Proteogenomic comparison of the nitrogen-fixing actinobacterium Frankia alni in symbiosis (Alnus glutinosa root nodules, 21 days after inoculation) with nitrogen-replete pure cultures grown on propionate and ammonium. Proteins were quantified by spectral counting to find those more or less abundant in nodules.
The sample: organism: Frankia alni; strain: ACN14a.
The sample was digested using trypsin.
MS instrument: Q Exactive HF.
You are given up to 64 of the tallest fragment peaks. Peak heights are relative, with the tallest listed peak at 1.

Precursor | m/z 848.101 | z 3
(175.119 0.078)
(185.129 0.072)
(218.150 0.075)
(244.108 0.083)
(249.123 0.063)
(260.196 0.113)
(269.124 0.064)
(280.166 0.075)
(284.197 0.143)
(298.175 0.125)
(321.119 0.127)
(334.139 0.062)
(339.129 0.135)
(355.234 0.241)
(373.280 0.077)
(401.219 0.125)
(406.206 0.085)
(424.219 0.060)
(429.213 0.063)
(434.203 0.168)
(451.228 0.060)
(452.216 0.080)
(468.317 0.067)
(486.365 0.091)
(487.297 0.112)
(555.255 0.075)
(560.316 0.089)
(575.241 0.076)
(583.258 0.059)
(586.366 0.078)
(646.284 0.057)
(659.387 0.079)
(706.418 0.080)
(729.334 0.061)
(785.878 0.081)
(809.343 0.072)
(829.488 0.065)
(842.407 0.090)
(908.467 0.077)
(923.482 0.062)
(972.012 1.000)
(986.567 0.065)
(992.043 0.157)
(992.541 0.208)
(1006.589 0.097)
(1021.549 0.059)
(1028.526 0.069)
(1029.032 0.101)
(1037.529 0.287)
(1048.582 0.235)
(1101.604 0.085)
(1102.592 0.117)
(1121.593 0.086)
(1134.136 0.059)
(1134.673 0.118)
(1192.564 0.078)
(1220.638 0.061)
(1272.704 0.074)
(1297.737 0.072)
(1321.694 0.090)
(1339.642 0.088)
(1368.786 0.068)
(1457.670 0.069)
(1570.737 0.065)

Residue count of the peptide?
Residues: 23.

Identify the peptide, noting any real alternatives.
NGPSLMPGGSFEAYKYIEDILLK (prob. 99%)

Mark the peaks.
y(2) (260.20); b(3) (269.12); int. PSL-H2O (280.17); int. PSL (298.18); b(4)-NH3 (339.13); y(3) (373.28); int. PSLM (429.21); b(5)-H2O (451.23); b(5)-NH3 (452.22); y(4) (486.37); int. PGGSFE (575.24); b(6)-NH3 (583.26); y(16)^2 (923.48); y(17)^2 (972.01); y(8) (1006.59); y(18)-H2O^2 (1028.53); y(18)-H2O^2 13C (1029.03); y(18)^2 (1037.53); y(9) (1134.67); y(10) (1297.74); y(11) (1368.79)

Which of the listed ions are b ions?
b3.